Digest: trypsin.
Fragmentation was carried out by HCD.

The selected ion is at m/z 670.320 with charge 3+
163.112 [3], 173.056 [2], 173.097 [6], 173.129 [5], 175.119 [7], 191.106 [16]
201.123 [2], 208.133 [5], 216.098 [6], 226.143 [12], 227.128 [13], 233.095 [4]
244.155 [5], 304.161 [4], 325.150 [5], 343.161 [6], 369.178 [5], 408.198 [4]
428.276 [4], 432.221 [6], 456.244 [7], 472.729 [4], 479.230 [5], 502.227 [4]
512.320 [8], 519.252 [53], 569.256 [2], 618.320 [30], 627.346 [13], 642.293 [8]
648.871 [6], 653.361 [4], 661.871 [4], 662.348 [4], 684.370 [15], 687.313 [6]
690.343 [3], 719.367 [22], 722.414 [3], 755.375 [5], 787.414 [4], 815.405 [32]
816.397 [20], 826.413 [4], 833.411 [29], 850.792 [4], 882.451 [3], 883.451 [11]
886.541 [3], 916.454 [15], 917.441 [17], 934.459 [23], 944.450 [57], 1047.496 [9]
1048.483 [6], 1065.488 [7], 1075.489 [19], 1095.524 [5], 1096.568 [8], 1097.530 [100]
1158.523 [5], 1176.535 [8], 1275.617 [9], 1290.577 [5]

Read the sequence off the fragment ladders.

With a charge of 3+, the precursor at m/z 670.320 amounts to 2007.938 Da as a neutral molecule.

y series from the C-terminal end, starting value H2O + H+ (19.018):
y1 175.119: +156.101 = R
y2 304.161: +129.042 = E
y3 432.221: +128.060 = Q
y4 519.252: +87.031 = S
y5 618.320: +99.068 = V
y6 719.367: +101.047 = T
y7 833.411: +114.044 = N
y8 934.459: +101.048 = T
y9 1065.488: +131.029 = M
From the end of the y ladder to the whole peptide (MH+): 943.46 = an unassigned stretch

Reading the b ions from the N-terminus, with a proton (1.007) as the start:
b 512.320: +511.313 = an unassigned stretch
b 627.346: +115.026 = a gap consistent with D
b 684.370: +57.024 = G
b 815.405: +131.035 = M
b 944.450: +129.045 = E
b 1075.489: +131.039 = M
b 1176.535: +101.046 = T
b 1290.577: +114.042 = N

These singly charged ions give only part of the sequence: [gap 511.313][gap 115.026]GMEMTNTVSQER.

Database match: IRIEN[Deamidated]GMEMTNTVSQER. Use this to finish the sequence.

The gap of 511.313 is IRIE, calculated 511.312.
The gap of 115.026 is N[Deamidated], calculated 115.027.
The whole peptide comes to 2007.935 Da, against 2007.938 measured.

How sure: secure
Labelled peaks: 175.119 y1, 304.161 y2, 432.221 y3, 519.252 y4, 618.320 y5, 719.367 y6, 833.411 y7, 934.459 y8, 1065.488 y9, 512.320 b4, 627.346 b5, 684.370 b6, 815.405 b7, 944.450 b8, 472.729 b8++, 1075.489 b9, 1176.535 b10, 1290.577 b11, 502.227 y4-NH3, 916.454 y8-H2O, 917.441 y8-NH3, 1047.496 y9-H2O, 1048.483 y9-NH3, 1158.523 b10-H2O, 687.313 b12-H2O++, 787.414 a7, 173.056 internal N[Deamidated]G, 173.129 internal TV-CO, 201.123 internal TV, 216.098 internal TN, 233.095 internal MT